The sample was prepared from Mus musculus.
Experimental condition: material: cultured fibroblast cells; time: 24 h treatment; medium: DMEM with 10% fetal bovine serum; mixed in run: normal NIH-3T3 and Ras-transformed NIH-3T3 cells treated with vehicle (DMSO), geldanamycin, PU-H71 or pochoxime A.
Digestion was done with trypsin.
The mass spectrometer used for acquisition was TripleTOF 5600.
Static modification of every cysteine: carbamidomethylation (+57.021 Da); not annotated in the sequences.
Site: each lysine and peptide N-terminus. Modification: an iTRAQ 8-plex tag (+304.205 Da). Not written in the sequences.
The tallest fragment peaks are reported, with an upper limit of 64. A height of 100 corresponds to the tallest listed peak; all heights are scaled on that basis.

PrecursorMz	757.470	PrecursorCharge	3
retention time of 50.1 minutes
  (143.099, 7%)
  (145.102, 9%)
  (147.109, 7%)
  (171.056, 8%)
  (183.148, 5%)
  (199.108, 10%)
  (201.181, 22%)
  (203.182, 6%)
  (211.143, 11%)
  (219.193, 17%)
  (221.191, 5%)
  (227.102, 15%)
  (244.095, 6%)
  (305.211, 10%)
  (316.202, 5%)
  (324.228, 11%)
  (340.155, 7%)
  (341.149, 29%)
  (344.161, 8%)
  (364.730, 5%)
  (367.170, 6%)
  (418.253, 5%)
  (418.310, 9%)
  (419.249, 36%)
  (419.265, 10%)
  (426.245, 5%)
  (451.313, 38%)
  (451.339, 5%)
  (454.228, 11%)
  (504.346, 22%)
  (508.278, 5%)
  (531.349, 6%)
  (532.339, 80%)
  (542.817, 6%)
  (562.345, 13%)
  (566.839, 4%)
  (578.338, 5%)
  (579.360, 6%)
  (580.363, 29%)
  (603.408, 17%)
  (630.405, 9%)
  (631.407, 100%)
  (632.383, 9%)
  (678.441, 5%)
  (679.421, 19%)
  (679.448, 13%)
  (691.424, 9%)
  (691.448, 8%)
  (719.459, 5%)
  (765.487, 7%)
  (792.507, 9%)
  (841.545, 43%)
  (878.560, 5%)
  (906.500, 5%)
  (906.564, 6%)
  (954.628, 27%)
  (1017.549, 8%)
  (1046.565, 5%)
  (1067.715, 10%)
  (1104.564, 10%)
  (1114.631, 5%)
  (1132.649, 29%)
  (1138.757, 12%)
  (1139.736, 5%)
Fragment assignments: 451.313 y1, 580.363 y2, 679.421 y3, 792.507 y4, 906.564 y5, 1132.649 y7, 566.839 y7^2+, 419.249 b1, 532.339 b2, 631.407 b3, 841.545 b5, 954.628 b6, 1067.715 b7, 1138.757 b8, 562.345 y2-H2O, 1114.631 y7-H2O, 504.346 a2, 603.408 a3, 183.148 int(PL-CO), 199.108 int(PE-CO), 211.143 int(PL), 227.102 int(PE), 244.095 int(EN), 324.228 int(PLL), 454.228 int(PENL), 305.211 whole tag
Plausible peptides: {"NLVPLLLAPENLVEK": "99%"}
Mods: only the fixed ones
Elemental formula: C91[13C]14H180N24[15N]2O28
Calculated monoisotopic mass: 2269.3871 Da
Intensity explained: 65%
Cleavages seen: 12 of 14
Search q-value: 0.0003
Source protein: Atlastin-2 (Atl2, Q6PA06)
Location: 326-340
Measured neutral mass: 2269.388 Da
Residues the ladder does not order: P4-L5, P9-E10